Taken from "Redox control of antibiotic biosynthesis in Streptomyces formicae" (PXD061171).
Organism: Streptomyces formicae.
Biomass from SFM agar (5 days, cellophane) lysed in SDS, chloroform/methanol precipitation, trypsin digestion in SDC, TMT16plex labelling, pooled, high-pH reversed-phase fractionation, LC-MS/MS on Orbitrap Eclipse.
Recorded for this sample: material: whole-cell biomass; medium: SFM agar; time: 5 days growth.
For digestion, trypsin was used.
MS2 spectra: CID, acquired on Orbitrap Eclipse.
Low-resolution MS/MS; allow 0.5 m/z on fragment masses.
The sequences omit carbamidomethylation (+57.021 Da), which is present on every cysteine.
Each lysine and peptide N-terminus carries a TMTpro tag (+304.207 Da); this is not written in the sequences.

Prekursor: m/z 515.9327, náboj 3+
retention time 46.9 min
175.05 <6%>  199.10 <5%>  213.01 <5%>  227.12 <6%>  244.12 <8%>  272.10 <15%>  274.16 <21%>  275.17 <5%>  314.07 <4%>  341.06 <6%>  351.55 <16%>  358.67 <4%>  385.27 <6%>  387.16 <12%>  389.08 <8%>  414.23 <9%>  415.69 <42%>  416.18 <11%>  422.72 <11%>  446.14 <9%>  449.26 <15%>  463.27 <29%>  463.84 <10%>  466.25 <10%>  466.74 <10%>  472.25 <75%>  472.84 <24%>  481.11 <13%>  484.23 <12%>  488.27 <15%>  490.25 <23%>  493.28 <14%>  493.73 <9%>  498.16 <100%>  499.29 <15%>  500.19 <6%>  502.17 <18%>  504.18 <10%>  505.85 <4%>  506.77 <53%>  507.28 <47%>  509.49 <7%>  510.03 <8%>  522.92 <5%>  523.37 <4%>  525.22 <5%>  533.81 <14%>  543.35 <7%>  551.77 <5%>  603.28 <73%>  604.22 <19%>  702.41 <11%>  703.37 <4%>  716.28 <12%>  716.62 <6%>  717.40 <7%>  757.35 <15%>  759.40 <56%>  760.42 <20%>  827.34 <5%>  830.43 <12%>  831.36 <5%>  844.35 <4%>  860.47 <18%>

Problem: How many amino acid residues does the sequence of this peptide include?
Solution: Residue count: 11.

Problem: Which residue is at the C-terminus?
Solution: Arginine, i.e. R.

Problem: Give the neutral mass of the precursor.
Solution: It is 1544.776 Da, since (m/z − 1.00728) × 3 gives that value.

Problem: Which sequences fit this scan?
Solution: ANPDQITDPDR [99%]

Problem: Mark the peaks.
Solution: y1 +R 175.05; y3 +PD 387.16; y4 +D 502.17; y5 +T 603.28; y6 +I 716.28; y6 2+ 358.67; y7 +Q 844.35; y7 2+ 422.72; b2 +AN 490.25; b4 +PD 702.41; b5 +Q 830.43; b5 2+ 415.69; b6 2+ +I 472.25; b7 2+ +T 522.92; y2-H2O 272.10; y4-H2O 484.23; b6-H2O 2+ 463.27; precursor-H2O 3+ 510.03; y5 isotope 604.22; b4 isotope 703.37; b5 isotope 831.36

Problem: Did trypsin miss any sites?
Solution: Missed sites: 0.

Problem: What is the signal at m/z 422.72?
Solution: m/z 422.72 is identified as y7 2+, representing the last 7 residues (QITDPDR), charge 2+.